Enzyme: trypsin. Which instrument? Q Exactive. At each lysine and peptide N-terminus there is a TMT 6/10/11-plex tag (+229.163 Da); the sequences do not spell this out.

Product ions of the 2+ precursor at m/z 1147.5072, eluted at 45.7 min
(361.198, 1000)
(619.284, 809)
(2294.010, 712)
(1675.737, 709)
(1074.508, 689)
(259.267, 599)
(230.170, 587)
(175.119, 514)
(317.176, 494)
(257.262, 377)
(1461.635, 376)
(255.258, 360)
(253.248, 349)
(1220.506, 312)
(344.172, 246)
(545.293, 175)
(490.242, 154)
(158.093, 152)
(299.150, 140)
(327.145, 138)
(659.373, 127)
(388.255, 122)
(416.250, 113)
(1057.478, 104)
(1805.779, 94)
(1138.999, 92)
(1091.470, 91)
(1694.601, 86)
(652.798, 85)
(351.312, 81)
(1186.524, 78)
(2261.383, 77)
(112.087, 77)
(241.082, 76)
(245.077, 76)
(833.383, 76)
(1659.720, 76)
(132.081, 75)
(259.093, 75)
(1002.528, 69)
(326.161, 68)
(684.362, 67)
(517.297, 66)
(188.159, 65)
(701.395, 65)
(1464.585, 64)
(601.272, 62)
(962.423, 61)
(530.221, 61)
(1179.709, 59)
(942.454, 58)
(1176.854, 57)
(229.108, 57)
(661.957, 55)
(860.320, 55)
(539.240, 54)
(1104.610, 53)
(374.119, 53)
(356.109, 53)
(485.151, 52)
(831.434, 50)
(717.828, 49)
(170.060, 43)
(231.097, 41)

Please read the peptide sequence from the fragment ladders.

The precursor has m/z 1147.5072 and charge 2+, which gives a neutral mass of 2293.000 Da.

The y series is read from the C-terminus and starts from water plus a proton (19.018):
y1 175.119: +156.101 = R
y2 361.198: +186.079 = W
y3 490.242: +129.044 = E
y4 619.284: +129.042 = E
y6 833.383: +214.099 = a gap consistent with D + V
y7 962.423: +129.040 = tentatively E
y8 1091.470: +129.047 = E
y9 1220.506: +129.036 = E
y11 1464.585: +244.079 = a gap consistent with D + E, or M(+15.99) + P
Subtract the last y ion from the whole peptide (MH+): 829.42 = a stretch of undetermined residues

With a proton (1.007) as the starting point, the b ladder from the N-terminus reads:
b1 416.250: +415.243 = W with the terminal +229.16
b2 545.293: +129.043 = E
b3 701.395: +156.102 = R
b ion 1074.508: +373.113 = a stretch of undetermined residues
b ion 1461.635: +387.127 = a stretch of undetermined residues
b ion 1675.737: +214.102 = a gap consistent with D + V

Given the precursor mass, the b ion at 701.395 and the y ion at 1464.585 break bonds that are 129.03 apart: E

What the steps support is WERE<gap 244.079>EE<gap 129.040><gap 214.102>EEWR; they leave the rest open.

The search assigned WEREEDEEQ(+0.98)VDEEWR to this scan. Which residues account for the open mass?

- ED: calculated 244.070, observed 244.079
- Q(+0.98): calculated 129.043, observed 129.040
- VD: calculated 214.095, observed 214.102
Peptide mass: 2292.997 Da (calculated).

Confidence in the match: high
Interpreted peaks:
361.20  y(2)
619.28  y(4)
2294.01  precursor
1675.74  b(11)
1074.51  b(6)
230.17  whole tag
175.12  y(1)
1461.64  b(9)
1220.51  y(9)
344.17  y(2)-NH3
545.29  b(2)
490.24  y(3)
158.09  y(1)-NH3
388.26  a(1)
416.25  b(1)
1057.48  b(6)-NH3
1139.00  precursor-NH3++
1091.47  y(8)
1186.52  b(7)-NH3
112.09  immonium R-NH3
241.08  int. EE-H2O
245.08  int. ED
833.38  y(6)
259.09  int. EE
684.36  b(3)-NH3
517.30  a(2)
701.40  b(3)
1464.59  y(11)
601.27  y(4)-H2O
962.42  y(7)
530.22  int. REED
942.45  b(5)-NH3
374.12  int. EED
356.11  int. EED-H2O
231.10  int. EE-CO